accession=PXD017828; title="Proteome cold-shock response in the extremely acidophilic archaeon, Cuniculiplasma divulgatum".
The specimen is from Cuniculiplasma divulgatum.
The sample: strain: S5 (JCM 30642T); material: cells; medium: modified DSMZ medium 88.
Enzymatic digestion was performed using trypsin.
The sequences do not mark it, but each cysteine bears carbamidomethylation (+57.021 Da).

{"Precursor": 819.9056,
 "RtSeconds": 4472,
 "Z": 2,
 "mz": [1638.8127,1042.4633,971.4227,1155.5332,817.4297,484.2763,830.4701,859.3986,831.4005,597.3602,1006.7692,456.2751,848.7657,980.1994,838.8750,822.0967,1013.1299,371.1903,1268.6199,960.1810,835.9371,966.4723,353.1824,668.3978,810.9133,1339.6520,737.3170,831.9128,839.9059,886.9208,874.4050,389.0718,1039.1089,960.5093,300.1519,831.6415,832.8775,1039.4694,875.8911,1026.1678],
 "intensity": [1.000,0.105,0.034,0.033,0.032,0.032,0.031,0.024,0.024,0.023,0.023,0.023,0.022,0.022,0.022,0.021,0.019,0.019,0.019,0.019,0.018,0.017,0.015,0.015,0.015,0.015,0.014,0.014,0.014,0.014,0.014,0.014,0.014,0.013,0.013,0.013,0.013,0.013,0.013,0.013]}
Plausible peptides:
1. EGIALLASFMDEQSK [90%]
Modifications: none
Chemical formula: C71H115N17O25S
Error: -0.3 ppm
Share of listed intensity explained: 74%
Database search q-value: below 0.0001
Measured neutral mass: 1637.797 Da
Residues the ladder does not order: E1-I3, S8-F9, M10-K15
Ion assignments: 1638.8127 prec; 1042.4633 y9; 971.4227 y8; 1155.5332 y10; 484.2763 b5; 597.3602 b6; 371.1903 b4; 1268.6199 y11; 353.1824 b4-H2O; 668.3978 b7; 810.9133 prec-H2O^2+; 1339.6520 y12; 737.3170 y6; 300.1519 b3